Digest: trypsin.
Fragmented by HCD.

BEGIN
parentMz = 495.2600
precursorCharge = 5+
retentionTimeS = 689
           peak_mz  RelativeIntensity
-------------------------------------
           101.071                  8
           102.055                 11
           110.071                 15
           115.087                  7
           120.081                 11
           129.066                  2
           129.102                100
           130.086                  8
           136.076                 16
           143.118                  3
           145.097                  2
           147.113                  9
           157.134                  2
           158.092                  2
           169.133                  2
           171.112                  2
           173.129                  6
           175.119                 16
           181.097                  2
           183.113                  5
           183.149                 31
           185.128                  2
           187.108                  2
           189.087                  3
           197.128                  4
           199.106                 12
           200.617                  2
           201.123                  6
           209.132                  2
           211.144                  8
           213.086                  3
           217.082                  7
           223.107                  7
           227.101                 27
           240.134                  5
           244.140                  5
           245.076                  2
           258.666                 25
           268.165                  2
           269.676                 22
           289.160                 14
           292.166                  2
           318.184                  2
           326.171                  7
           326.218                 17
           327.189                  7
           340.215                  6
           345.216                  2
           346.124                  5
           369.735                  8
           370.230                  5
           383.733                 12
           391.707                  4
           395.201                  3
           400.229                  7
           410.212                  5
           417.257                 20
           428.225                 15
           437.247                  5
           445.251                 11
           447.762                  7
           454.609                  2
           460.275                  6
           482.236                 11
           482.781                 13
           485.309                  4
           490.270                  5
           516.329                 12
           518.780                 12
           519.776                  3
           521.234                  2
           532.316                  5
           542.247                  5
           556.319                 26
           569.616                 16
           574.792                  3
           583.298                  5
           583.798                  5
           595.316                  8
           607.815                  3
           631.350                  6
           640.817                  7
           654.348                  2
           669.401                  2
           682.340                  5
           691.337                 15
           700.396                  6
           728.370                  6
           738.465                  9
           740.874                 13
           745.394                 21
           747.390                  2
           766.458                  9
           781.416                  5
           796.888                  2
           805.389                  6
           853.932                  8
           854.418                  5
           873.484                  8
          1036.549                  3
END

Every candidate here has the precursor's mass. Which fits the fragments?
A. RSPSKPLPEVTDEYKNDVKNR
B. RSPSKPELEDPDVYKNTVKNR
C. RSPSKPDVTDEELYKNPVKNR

Candidate A. Matched b and y ions: 26 for A, 12 for B and 10 for C.

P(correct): 0.90
Labelled peaks:
102.055  imm(E)
136.076  imm(Y)
158.092  y1-NH3
175.119  y1
200.617  y3-NH3^2+
209.132  y3^2+
244.140  b2
258.666  y4^2+
289.160  y2
318.184  b6-H2O^2+
326.171  internal PEV
327.189  b6^2+
346.124  internal TDE
383.733  b7^2+
400.229  y3-NH3
410.212  b4-H2O
417.257  y3
428.225  b4
437.247  y7^2+
516.329  y4
518.780  y8^2+
521.234  internal YKND
542.247  internal PEVTD
556.319  b5
569.616  y14^3+
574.792  y9-NH3^2+
583.298  y9^2+
583.798  y9^2+ isotope
631.350  y5
640.817  y10^2+
654.348  b12^2+
682.340  y11-H2O^2+
691.337  y11^2+
728.370  y6-NH3
738.465  a7
740.874  y12^2+
745.394  y6
766.458  b7
796.888  y13-NH3^2+
805.389  y13^2+
853.932  y14^2+
873.484  y7
1036.549  y8